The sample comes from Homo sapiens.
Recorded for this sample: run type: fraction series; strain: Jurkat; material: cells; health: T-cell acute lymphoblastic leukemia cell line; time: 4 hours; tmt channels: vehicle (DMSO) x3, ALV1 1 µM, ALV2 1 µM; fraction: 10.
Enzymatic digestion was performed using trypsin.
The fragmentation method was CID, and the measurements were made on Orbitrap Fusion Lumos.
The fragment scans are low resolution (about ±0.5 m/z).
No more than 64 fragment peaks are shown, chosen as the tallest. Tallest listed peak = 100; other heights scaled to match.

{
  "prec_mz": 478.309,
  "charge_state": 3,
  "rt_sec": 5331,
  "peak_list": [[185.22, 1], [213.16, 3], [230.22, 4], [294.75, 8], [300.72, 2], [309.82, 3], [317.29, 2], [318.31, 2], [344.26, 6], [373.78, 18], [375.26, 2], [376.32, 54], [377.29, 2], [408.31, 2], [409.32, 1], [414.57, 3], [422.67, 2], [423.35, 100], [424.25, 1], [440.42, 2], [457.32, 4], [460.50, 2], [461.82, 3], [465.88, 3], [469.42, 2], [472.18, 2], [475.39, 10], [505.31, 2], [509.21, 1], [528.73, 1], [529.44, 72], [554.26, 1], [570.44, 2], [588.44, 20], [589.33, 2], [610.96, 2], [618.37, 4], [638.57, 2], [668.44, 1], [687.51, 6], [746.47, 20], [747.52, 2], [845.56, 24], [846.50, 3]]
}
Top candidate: [+229.1629]-STSIQVIVK[+229.1629]
Match confidence: near certain
Other possibilities: none
Modifications: a TMT 6/10/11-plex tag on the N-terminus and a TMT 6/10/11-plex tag on K9
Backbone bonds with an ion: 5 of 8
Protein match: DNA mismatch repair protein Mlh1 (MLH1, P40692)
Protein's organism: Homo sapiens
Measured neutral mass: 1431.905 Da
Marked peaks: 294.75 is y3++, 309.82 is b4++, 344.26 is y4++, 373.78 is b5++, 376.32 is y1, 377.29 is y1 isotope, 408.31 is y5++, 423.35 is b6++, 457.32 is y2-H2O, 475.39 is y2, 529.44 is b8++, 588.44 is y3, 589.33 is y3 isotope, 618.37 is b4, 687.51 is y4, 746.47 is b5, 747.52 is b5 isotope, 845.56 is b6, 846.50 is b6 isotope